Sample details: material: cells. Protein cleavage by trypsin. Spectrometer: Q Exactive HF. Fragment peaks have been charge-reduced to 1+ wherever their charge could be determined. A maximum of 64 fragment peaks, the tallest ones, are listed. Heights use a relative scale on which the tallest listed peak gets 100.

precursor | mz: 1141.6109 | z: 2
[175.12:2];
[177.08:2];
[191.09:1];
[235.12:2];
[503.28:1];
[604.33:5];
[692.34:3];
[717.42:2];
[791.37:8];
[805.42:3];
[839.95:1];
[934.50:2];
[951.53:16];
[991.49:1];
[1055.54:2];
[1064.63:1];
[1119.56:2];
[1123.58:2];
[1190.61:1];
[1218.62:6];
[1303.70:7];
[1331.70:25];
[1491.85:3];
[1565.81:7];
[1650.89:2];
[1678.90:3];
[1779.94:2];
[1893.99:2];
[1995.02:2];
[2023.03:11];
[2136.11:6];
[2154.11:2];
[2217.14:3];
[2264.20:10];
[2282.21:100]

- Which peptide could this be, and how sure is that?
  RGEYLGDTVQVIPHITNEIK (99%)

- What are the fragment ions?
  235.12 int(PH)
503.28 y4
604.33 y5
692.34 int(PHITNE)
717.42 y6
791.37 b7
839.95 b15(2+)
934.50 y8-NH3
951.53 y8
991.49 b9
1218.62 b11
1303.70 a12
1331.70 b12
1491.85 y13
1565.81 b14
1678.90 b15
1779.94 b16
1893.99 b17
1995.02 a18
2023.03 b18
2136.11 b19
2282.21 parent

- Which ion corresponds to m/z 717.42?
  m/z 717.42 is due to y6, that is, the last 6 residues (ITNEIK), charge 1+.

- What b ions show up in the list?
  b7, b9, b11, b12, b14, b15, b16, b17, b18 and b19.

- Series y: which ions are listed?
  y4, y5, y6, y8 and y13.

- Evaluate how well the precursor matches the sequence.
  From the calculated m/z, 1141.6106, an error of +0.3 ppm follows.